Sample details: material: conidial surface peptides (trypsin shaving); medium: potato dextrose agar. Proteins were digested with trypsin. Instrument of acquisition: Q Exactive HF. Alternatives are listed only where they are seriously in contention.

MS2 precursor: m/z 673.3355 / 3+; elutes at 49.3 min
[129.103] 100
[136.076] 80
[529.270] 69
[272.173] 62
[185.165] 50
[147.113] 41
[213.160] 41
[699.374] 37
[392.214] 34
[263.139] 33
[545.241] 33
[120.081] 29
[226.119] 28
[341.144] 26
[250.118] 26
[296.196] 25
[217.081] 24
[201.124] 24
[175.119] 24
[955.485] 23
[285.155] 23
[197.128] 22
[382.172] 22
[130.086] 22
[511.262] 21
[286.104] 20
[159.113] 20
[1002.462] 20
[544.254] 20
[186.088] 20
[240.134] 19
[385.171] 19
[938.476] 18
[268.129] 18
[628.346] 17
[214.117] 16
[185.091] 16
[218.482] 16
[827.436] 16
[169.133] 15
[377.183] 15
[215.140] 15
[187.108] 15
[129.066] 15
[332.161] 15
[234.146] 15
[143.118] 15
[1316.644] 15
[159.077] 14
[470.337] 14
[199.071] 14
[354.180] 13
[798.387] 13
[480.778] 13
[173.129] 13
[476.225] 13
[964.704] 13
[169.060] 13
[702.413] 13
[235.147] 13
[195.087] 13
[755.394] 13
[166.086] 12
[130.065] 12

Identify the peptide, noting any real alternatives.
QGVNYVSESVQQAVHGTSK (99%)

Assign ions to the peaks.
y1 (147.113) | y2 (234.146) | y4 (392.214) | y5 (529.270) | y6 (628.346) | y7 (699.374) | y8 (827.436) | y9 (955.485) | b2 (186.088) | b3 (285.155) | y1-H2O (129.103) | y1-NH3 (130.086) | y5-H2O (511.262) | y9-NH3 (938.476) | b2-NH3 (169.060) | b3-NH3 (268.129) | b4-NH3 (382.172) | b5-H2O (544.254) | b5-NH3 (545.241) | internal VNY (377.183) | imm Y (136.076)

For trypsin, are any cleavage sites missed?
No.

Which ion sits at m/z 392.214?
The peak at m/z 392.214 belongs to y4, i.e. the last 4 residues (GTSK), charge 1+.